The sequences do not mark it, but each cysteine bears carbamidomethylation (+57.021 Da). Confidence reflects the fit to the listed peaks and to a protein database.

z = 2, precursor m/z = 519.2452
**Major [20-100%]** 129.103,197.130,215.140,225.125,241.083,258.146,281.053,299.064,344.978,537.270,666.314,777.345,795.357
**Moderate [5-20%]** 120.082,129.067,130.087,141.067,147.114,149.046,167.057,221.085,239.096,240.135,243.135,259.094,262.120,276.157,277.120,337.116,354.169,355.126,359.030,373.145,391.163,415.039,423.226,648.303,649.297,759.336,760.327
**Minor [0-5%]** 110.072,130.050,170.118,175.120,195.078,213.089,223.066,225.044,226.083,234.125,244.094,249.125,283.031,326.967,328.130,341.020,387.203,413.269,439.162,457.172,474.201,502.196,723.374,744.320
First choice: ELEENFEK (very strong, 99%)
Chemical formula: C45H68N10O18 | Calculated monoisotopic mass: 1036.4713 Da | Explained intensity: 40% | Taxon: Homo sapiens | Observed mass: 1036.476 Da | Order not shown by the fragments: E1-L2
Peak assignments: 120.082 imm(F); 129.103 y1-H2O; 130.087 y1-NH3; 147.114 y1; 215.140 a2; 225.125 b2-H2O; 243.135 b2; 258.146 y2-H2O; 276.157 y2; 354.169 b3-H2O; 391.163 internal ENF; 423.226 y3; 537.270 y4; 648.303 y5-H2O; 666.314 y5; 744.320 b6-H2O; 777.345 y6-H2O; 795.357 y6

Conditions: Derived from Homo sapiens. Digestion enzyme: trypsin. The method of fragmentation was HCD.